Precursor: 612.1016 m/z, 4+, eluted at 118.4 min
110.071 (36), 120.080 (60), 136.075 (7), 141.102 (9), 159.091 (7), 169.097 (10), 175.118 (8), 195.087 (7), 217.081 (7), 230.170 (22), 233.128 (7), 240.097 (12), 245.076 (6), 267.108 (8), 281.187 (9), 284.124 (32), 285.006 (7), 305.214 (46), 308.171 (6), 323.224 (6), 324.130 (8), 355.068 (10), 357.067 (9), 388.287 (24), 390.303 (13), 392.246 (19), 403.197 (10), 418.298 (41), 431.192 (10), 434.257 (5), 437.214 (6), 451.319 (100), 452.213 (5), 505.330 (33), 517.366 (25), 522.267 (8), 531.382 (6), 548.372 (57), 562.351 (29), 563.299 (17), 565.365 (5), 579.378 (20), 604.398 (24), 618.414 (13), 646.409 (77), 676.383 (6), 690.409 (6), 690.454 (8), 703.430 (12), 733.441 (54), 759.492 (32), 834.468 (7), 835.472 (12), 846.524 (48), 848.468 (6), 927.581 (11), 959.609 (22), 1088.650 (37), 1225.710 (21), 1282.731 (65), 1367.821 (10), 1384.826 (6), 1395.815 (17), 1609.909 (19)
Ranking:
  [+304.2071]-SLVEIIEHGLVDEQQK[+304.2071] | 0.99
Elemental formula: C96[13C]14H183N23[15N]4O34
Theoretical neutral mass: 2444.3772 Da
Precursor error: +0.0 ppm
Intensity explained: 51%
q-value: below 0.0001
Protein: Splicing factor 3B subunit 1 (Sf3b1, Q99NB9)
Position in protein: 685-700
Protein's organism: Mus musculus
Measured neutral mass: 2444.377 Da
Residues whose order the peaks leave open: V11-D12, E13-Q14
Peak identities: immonium H at 110.071, int HG at 195.087, int DE-CO at 217.081, int DE at 245.076, int EH at 267.108, whole tag at 305.214, int HGL at 308.171, int EHG at 324.130, b1 at 392.246, int IEHG at 437.214, y1 at 451.319, b2 at 505.330, y2-NH3 at 562.351, y2 at 579.378, b3 at 604.398, y3-NH3 at 690.409, b4 at 733.441, b5 at 846.524, y12-NH3++ at 848.468, b6 at 959.609, b7 at 1088.650, b8 at 1225.710, b9 at 1282.731, a10 at 1367.821, b10 at 1395.815, b12 at 1609.909

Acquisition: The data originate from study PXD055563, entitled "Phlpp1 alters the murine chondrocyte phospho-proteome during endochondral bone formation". The sample derives from Mus musculus. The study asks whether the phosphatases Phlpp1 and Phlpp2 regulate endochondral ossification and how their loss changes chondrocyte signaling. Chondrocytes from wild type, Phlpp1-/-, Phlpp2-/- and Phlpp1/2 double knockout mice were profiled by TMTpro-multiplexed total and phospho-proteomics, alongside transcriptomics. Sample conditions: material: chondrocytes; extract: total protein (unenriched); fraction: 05. The protein sample was treated with trypsin for digestion. Instrument | Orbitrap Fusion Lumos.